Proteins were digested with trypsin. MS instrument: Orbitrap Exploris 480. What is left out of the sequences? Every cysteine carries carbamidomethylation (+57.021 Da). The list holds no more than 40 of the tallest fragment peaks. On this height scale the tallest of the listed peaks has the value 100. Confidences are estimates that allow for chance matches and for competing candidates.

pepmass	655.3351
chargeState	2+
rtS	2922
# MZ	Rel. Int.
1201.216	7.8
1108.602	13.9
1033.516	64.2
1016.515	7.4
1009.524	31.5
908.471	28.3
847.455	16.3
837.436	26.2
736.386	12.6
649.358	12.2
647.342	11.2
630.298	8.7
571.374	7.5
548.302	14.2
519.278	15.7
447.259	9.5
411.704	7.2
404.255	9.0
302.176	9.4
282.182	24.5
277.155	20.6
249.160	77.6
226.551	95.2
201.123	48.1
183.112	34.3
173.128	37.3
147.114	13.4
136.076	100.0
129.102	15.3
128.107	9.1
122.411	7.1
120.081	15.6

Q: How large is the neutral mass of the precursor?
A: Neutral mass = 2 × (m/z − 1.00728) = 1308.656 Da.

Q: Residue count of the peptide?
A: 12 amino acid residues.

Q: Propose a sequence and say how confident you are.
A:
1) YLGESLQDGSLK (0.99)

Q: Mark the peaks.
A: [(147.11, "y(1)"), (404.26, "y(4)"), (519.28, "y(5)"), (647.34, "y(6)"), (847.46, "y(8)"), (1033.52, "y(10)"), (277.16, "b(2)"), (129.10, "y(1)-H2O"), (249.16, "a(2)"), (173.13, "internal-SL-CO"), (183.11, "internal-SL-H2O"), (201.12, "internal-SL"), (136.08, "immonium Y")]

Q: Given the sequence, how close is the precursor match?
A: The error is -0.4 ppm relative to the theoretical m/z of 655.3353.